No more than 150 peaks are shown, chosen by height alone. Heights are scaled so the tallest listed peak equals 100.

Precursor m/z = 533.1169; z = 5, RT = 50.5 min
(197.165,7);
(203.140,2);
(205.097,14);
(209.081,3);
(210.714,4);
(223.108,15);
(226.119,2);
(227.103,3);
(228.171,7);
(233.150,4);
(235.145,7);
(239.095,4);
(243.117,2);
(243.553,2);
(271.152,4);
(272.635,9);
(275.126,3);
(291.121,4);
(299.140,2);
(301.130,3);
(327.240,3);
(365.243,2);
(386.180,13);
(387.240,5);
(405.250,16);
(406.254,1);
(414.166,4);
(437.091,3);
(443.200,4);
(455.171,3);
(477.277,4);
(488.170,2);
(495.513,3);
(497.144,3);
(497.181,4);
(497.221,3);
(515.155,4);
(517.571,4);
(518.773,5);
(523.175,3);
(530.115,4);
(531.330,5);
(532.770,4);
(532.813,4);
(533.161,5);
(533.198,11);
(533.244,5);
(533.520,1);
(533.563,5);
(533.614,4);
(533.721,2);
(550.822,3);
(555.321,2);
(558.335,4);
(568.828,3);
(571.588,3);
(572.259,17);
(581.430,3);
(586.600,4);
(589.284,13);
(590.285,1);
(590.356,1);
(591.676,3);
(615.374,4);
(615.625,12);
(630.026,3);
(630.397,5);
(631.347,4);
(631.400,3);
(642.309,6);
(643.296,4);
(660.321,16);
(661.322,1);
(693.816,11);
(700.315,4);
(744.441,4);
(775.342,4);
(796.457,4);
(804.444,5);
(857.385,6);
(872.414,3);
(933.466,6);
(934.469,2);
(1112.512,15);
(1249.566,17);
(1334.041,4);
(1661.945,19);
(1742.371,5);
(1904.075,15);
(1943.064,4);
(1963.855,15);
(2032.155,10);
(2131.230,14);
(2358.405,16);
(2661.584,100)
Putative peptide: GFVKVVKNKAYFKRYQVKFRR (highly likely)
Elemental formula: C127H201N37O26
Calculated mass: 2660.5543 Da
Intensity explained: 16%
Bonds covered: 6 of 20
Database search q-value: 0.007
Protein match: Large ribosomal subunit protein uL18 (RPL5, P46777)
Residues: 2-22
Taxon: Homo sapiens
Neutral mass: 2660.548 Da
Residues the ladder does not order: G1-F2, K4-V5, N8-K9, A10-R21
Annotation: 205.097 b2 | 531.330 b5 | 630.397 b6 | 631.400 b6 isotope | 1661.945 y12 | 1904.075 y14 | 2032.155 y15 | 2131.230 y16 | 2358.405 y18

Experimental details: Sample: Homo sapiens. Sample conditions: material: leukemic blasts; clinical group: acute myeloid leukemia; extract: MHC class I peptides. Was there a digestion step? No, the peptides were measured without protease treatment. The instrument was Q Exactive HF.